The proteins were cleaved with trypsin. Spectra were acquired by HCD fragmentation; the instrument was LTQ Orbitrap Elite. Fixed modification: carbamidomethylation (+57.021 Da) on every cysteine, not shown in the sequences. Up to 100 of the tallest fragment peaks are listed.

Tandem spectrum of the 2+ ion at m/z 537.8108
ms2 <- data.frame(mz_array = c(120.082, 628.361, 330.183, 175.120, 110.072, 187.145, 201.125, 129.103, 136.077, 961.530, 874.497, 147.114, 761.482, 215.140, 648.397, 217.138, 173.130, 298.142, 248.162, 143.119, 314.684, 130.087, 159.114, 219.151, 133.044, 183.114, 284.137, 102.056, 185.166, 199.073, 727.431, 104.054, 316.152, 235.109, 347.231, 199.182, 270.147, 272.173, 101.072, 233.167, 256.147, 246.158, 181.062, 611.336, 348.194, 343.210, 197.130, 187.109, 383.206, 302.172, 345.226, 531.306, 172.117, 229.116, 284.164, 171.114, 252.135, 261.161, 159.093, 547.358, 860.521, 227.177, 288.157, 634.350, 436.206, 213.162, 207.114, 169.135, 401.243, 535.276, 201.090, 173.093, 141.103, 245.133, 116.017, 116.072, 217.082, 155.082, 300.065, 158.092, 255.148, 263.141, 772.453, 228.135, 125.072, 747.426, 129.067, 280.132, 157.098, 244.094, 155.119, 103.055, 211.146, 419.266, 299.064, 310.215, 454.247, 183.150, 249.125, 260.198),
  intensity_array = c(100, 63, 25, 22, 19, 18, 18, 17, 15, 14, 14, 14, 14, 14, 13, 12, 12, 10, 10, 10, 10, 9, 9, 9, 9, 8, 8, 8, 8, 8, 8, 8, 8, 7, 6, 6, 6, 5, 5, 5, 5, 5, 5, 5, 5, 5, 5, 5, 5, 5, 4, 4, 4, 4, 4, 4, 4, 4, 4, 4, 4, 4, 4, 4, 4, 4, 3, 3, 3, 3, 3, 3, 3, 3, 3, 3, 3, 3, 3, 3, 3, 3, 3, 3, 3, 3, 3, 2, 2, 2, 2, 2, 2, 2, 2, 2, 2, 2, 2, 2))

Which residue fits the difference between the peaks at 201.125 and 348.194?
gap=147.069; residue=phenylalanine (F); residue mass=147.068

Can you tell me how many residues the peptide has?
Its length is 9 residues.

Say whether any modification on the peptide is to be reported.
None.

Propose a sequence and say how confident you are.
1. ISFVPWVAR: 99%

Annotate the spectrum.
| m/z | ion |
|---|---|
| 120.082 | immonium F |
| 628.361 | y5 |
| 330.183 | b3-H2O |
| 175.120 | y1 |
| 201.125 | b2 |
| 961.530 | y8 |
| 874.497 | y7 |
| 173.130 | a2 |
| 143.119 | int. VA-CO |
| 314.684 | y5++ |
| 183.114 | b2-H2O |
| 727.431 | y6 |
| 235.109 | int. SF |
| 246.158 | y2 |
| 611.336 | y5-NH3 |
| 348.194 | b3 |
| 197.130 | int. VP |
| 345.226 | y3 |
| 531.306 | y4 |
| 171.114 | int. VA |
| 159.093 | immonium W |
| 207.114 | int. SF-CO |
| 169.135 | int. VP-CO |
| 158.092 | y1-NH3 |
| 454.247 | int. PWVA |

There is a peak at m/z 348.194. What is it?
m/z 348.194 is due to b3, that is, the first 3 residues (ISF), charge 1+.

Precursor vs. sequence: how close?
The calculated value is m/z 537.8084, and the resulting error is +4.5 ppm.

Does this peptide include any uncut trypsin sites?
None.

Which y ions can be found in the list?
y1, y2, y3, y4, y5, y6, y7 and y8.